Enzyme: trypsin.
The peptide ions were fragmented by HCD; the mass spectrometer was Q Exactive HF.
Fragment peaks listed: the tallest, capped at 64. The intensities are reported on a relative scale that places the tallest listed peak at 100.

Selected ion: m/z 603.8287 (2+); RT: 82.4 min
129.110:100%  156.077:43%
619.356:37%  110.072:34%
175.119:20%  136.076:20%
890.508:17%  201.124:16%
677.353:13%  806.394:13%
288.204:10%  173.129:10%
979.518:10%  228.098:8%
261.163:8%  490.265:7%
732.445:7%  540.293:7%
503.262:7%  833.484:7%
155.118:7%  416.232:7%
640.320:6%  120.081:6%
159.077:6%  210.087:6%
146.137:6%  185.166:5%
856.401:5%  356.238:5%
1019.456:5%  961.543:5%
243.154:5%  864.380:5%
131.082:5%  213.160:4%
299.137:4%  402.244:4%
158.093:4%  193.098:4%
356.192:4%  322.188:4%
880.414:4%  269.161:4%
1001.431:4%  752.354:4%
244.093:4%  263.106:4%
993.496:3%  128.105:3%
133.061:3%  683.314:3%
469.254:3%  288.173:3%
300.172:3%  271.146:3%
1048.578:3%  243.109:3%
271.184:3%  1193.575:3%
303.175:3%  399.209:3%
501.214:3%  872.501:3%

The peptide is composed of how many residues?
12 amino acid residues.

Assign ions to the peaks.
175.119 y1 +R, 322.188 y2 +F, 619.356 y5 +PVT, 732.445 y6 +L, 833.484 y7 +T, 890.508 y8 +G, 961.543 y9 +A, 1048.578 y10 +S, 159.077 b2 +AS, 158.093 y1-NH3, 872.501 y8-H2O, 228.098 b3-H2O, 299.137 b4-H2O, 131.082 a2, 120.081 imm. F

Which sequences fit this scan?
{"ASSAGTLPVTFR": "99%"}

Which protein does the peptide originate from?
Excitatory amino acid transporter 2 (SLC1A2, P43004), residues 362 to 373.

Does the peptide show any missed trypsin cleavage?
It has none.

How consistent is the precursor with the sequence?
The theoretical m/z is 603.8275, which gives an error of +2.0 ppm.